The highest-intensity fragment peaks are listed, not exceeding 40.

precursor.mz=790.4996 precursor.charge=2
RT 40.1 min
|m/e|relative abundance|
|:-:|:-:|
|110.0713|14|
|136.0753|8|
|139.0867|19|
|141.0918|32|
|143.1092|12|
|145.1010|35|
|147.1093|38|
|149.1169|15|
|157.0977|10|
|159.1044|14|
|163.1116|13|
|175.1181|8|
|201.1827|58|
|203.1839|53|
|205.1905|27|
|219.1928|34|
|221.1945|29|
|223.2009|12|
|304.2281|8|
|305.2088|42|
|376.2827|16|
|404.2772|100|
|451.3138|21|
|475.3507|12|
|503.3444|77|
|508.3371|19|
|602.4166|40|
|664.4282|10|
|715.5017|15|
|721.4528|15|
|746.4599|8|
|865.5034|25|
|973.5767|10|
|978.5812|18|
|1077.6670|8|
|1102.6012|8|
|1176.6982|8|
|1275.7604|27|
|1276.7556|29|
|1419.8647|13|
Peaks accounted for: a1 376.2827, b1 404.2772, y1 451.3138, a2 475.3507, b2 503.3444, y2 508.3371, b3 602.4166, y4 664.4282, b4 715.5017, y5 721.4528, y7 865.5034, y8 978.5812, y9 1077.6670
Best candidate: (itraq8)-VVVLGSGGVGK(itraq8) (99%)
PTMs: an iTRAQ 8-plex tag on the N-terminus and an iTRAQ 8-plex tag on K11
Chemical formula: C57[13C]14H126N18[15N]2O19
Mass error: -4.6 ppm
Cleavages seen: 8 of 10
Order not fixed by the main ion series: G5-S6, G8-V9

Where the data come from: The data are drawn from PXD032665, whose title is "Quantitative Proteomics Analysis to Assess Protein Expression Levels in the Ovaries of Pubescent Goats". The sample was taken from Capra hircus. Peptides were generated by digestion with trypsin. The mass spectrometer was Q Exactive HF.